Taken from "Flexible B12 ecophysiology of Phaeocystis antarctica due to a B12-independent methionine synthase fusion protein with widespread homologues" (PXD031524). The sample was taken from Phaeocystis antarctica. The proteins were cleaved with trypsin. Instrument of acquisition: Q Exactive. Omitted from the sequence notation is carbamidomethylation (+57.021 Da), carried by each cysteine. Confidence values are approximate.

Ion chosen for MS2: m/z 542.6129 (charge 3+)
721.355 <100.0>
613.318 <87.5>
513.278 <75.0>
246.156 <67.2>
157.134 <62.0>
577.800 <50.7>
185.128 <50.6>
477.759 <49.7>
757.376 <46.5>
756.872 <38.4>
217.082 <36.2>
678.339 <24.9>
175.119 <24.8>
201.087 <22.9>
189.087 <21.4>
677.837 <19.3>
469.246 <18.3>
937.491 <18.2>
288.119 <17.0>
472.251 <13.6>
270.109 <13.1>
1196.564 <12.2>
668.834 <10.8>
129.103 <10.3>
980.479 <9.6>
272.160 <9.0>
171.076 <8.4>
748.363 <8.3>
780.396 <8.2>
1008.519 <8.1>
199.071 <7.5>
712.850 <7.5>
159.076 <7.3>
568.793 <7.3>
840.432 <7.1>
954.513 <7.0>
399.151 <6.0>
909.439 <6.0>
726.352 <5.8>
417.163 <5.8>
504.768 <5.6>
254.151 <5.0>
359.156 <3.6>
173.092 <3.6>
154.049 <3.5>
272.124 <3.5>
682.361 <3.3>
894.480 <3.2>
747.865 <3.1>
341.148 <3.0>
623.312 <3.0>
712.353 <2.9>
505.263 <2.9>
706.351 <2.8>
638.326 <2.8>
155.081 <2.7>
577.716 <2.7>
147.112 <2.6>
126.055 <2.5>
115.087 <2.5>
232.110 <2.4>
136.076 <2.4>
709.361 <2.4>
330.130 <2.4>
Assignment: LASEAEAPSAARPEAR, probability 99%
Modified residues: none | Precursor error: -0.0 ppm | Explained intensity: 85% | Cleavages seen: 9 of 15 | Taxon: Phaeocystis antarctica | Residues the ladder does not order: A5-E6, P8-R12, P13-E14
Fragment matches: 157.134: a2, 159.076: internal AS, 173.092: internal EA-CO, 175.119: y1, 185.128: b2, 189.087: internal SE-CO, 199.071: internal SE-H2O, 201.087: internal EA, 217.082: internal SE, 246.156: y2, 254.151: b3-H2O, 270.109: internal ASE-H2O, 272.124: internal AEA, 272.160: b3, 288.119: internal ASE, 330.130: internal EAE, 359.156: internal ASEA, 417.163: internal SEAE, 469.246: y9-NH3²⁺, 472.251: y4, 477.759: y9²⁺, 504.768: y10-NH3²⁺, 513.278: y10²⁺, 568.793: b12-H2O²⁺, 613.318: y12²⁺, 668.834: y13-H2O²⁺, 677.837: y13²⁺, 678.339: y13²⁺ M+1, 682.361: y6-NH3, 712.353: y14-H2O²⁺, 721.355: y14²⁺, 747.865: y15-H2O²⁺, 748.363: y15-NH3²⁺, 756.872: y15²⁺, 757.376: y15²⁺ M+1, 840.432: y8-NH3, 909.439: b10-H2O, 937.491: y9-NH3, 954.513: y9, 1008.519: y10-NH3